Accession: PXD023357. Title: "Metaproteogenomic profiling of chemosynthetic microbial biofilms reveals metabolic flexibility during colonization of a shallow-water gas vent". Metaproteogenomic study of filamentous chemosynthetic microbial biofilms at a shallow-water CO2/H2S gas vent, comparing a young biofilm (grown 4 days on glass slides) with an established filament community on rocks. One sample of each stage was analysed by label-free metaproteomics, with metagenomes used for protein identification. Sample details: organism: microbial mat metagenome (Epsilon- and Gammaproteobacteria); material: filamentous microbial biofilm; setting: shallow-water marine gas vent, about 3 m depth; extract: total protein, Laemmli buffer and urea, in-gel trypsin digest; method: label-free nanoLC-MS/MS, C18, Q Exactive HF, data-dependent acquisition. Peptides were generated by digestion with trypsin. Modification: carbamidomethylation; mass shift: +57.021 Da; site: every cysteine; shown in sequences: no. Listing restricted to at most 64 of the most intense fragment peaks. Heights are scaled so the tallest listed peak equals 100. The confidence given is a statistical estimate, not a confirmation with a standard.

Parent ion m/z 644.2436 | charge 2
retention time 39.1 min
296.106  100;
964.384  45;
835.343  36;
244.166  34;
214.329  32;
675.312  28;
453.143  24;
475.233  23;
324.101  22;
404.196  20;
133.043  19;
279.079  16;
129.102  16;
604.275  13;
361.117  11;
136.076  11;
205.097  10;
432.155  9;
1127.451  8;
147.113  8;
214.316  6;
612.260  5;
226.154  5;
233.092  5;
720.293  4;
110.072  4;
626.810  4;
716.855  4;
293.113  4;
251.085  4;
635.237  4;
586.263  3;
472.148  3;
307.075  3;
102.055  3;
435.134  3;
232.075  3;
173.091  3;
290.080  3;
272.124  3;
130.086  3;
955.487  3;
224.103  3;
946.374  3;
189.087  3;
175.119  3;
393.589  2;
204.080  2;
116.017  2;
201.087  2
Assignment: CYECAEACPK (near certain, 99%)
Modifications: only the fixed ones
Chemical formula: C51H78N14O19S3
Explained intensity: 80%
Measured neutral mass: 1286.473 Da
Interpreted peaks:
296.106 a2
964.384 y8
835.343 y7
244.166 y2
675.312 y6
453.143 b3
475.233 y4
324.101 b2
404.196 y3
133.043 a1
129.102 y1-H2O
604.275 y5
361.117 int ECA
136.076 Y immonium
432.155 int CAEA
1127.451 y9
147.113 y1
226.154 y2-H2O
293.113 int YE
635.237 precursor-H2O++
586.263 y5-H2O
102.055 E immonium
435.134 b3-H2O
232.075 int CA
173.091 int AE-CO
290.080 int EC
272.124 int AEA
130.086 y1-NH3
946.374 y8-H2O
204.080 int CA-CO
201.087 int AE